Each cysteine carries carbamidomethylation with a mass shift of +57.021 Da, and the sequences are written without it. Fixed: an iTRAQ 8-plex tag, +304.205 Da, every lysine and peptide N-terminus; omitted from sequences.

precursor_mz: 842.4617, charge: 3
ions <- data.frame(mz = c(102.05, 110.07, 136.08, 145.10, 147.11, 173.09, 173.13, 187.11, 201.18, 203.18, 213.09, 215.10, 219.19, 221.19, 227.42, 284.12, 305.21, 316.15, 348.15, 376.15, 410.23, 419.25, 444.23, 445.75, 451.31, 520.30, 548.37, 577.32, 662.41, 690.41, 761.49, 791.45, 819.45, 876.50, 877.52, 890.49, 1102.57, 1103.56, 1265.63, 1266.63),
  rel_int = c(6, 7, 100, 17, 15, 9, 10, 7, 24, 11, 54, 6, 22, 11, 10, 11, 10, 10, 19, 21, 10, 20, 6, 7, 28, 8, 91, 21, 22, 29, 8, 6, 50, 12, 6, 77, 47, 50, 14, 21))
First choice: NTGIEAPDYLATVDVNPK, 99%
Theoretical neutral mass: 2524.3634 Da
Precursor error: -0.1 ppm
Backbone bonds with an ion: 13 of 17
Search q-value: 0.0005
Order not fixed by the main ion series: P7-D8, L10-V13
Peak labels: 102.05 [imm E], 136.08 [imm Y], 173.09 [internal AT], 187.11 [internal VD-CO], 213.09 [internal PD], 215.10 [internal VD], 284.12 [internal APD], 305.21 [whole tag], 316.15 [internal TVD], 376.15 [internal PDY], 419.25 [b1], 451.31 [y1], 520.30 [b2], 548.37 [y2], 577.32 [b3], 662.41 [y3], 690.41 [b4], 761.49 [y4], 791.45 [a5], 819.45 [b5], 876.50 [y5], 890.49 [b6], 1102.57 [b8], 1103.56 [b8 isotope], 1265.63 [b9], 1266.63 [b9 isotope]

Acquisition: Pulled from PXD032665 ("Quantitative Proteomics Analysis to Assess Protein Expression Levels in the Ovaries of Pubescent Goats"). The sample derives from Capra hircus. Recorded for this sample: strain: Anhui white goat; material: ovary; itraq mix: prepubertal and pubertal ovaries. For digestion, trypsin was used. The data come from Q Exactive HF.